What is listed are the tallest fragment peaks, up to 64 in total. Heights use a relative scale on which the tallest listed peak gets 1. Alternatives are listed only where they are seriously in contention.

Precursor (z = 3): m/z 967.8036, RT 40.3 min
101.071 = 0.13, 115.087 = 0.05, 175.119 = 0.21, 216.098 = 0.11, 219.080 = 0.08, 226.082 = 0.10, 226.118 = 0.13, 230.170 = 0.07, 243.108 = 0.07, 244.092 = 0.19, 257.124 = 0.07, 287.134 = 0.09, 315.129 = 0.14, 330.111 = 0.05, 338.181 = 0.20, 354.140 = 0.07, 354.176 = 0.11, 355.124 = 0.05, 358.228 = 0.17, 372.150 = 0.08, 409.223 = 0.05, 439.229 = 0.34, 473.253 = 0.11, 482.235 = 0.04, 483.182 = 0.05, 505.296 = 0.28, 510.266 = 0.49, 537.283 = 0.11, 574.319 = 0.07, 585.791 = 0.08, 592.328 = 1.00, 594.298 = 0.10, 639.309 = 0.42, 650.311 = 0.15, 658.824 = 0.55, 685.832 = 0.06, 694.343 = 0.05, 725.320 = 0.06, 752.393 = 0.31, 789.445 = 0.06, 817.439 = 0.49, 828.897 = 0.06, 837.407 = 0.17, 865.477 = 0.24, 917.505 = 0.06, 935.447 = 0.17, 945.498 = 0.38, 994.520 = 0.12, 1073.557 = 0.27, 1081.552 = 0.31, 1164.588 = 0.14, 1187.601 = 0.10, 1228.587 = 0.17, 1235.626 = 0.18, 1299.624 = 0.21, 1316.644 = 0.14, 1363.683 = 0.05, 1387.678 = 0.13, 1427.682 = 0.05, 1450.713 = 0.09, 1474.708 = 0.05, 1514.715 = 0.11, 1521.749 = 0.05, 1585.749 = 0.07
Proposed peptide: [TMT6plex]-QFSPQQQNEASQAM[Oxidation]SELLEATYR [0.99]
Modified residues: a TMT 6/10/11-plex tag on the N-terminus and oxidation on M14 | Elemental formula: C120[13C]4H194N33[15N]O44S | Monoisotopic mass: 2900.3813 Da | Precursor error: +2.6 ppm | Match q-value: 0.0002 | Taxon: Oceanidesulfovibrio marinus | Measured neutral mass: 2900.389 Da
Matched peaks:
  175.119 y1
  338.181 y2
  439.229 y3
  510.266 y4
  639.309 y5
  752.393 y6
  865.477 y7
  994.520 y8
  1081.552 y9
  1228.587 y10
  1299.624 y11
  650.311 y11^2+
  1427.682 y12
  1514.715 y13
  1585.749 y14
  358.228 b1
  505.296 b2
  592.328 b3
  817.439 b5
  945.498 b6
  1073.557 b7
  1187.601 b8
  1316.644 b9
  1387.678 b10
  1474.708 b11
  1164.588 y10-CH4SO
  1235.626 y11-CH4SO
  1363.683 y12-CH4SO
  1450.713 y13-CH4SO
  1521.749 y14-CH4SO
  574.319 b3-H2O
  789.445 a5
  917.505 a6
  216.098 internal SQ
  219.080 internal AM[Oxidation]
  226.082 internal NE-H2O
  226.118 internal PQ
  243.108 internal QN
  244.092 internal NE
  257.124 internal QQ
  287.134 internal ASQ
  315.129 internal NEA
  354.140 internal QNE-H2O
  354.176 internal PQQ
  372.150 internal QNE
  482.235 internal PQQQ
  725.320 internal PQQQNE
  101.071 imm Q
  230.170 whole tag

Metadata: The biological material was derived from Oceanidesulfovibrio marinus. A sulfate-reducing bacterium isolated from deep-sea cold seep sediment was grown in sulfate-reducing medium with different added sulfur sources (sulfate, thiosulfate, sulfite, sulfide) or incubated in situ at a cold seep versus the laboratory, and its proteome was compared by TMT-labelled quantitative proteomics. The runs are high-pH reverse-phase fractions of a pooled TMT-labelled peptide mixture. Conditions of this sample: run type: fraction series; strain: CS1; material: cells. Enzyme used for proteolysis: trypsin. Note that the data were acquired on Q Exactive Plus with HCD fragmentation.